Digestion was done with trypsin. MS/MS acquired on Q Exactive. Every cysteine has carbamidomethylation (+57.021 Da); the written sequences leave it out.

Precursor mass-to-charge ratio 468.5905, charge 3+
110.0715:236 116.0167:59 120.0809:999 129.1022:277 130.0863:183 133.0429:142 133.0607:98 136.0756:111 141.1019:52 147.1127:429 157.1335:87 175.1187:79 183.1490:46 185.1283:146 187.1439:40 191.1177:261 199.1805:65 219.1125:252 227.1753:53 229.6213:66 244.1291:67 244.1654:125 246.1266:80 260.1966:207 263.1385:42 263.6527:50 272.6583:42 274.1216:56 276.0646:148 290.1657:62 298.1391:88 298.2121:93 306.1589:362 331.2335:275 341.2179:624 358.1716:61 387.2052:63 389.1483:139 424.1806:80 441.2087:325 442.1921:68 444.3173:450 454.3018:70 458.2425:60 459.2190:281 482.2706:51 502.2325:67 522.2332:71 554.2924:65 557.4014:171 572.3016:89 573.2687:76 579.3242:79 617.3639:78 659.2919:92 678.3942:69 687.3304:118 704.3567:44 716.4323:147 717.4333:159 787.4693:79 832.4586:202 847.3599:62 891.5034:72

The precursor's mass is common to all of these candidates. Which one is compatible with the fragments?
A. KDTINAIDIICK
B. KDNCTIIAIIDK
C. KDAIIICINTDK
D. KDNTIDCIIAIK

Option: D; peptide: KDNTIDCIIAIK.

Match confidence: firm, 99%
Peak assignments:
- 129.1022: y1-H2O
- 130.0863: y1-NH3
- 133.0429: imm C(cam)
- 147.1127: y1
- 244.1291: b2
- 260.1966: y2
- 298.2121: int IIA
- 331.2335: y3
- 358.1716: b3
- 387.2052: int CII
- 389.1483: int IDC
- 424.1806: b7^2
- 441.2087: b4-H2O
- 442.1921: b4-NH3
- 444.3173: y4
- 458.2425: int CIIA
- 459.2190: b4
- 502.2325: int IDCI
- 554.2924: b5-H2O
- 557.4014: y5
- 572.3016: b5
- 687.3304: b6
- 717.4333: y6
- 832.4586: y7
- 847.3599: b7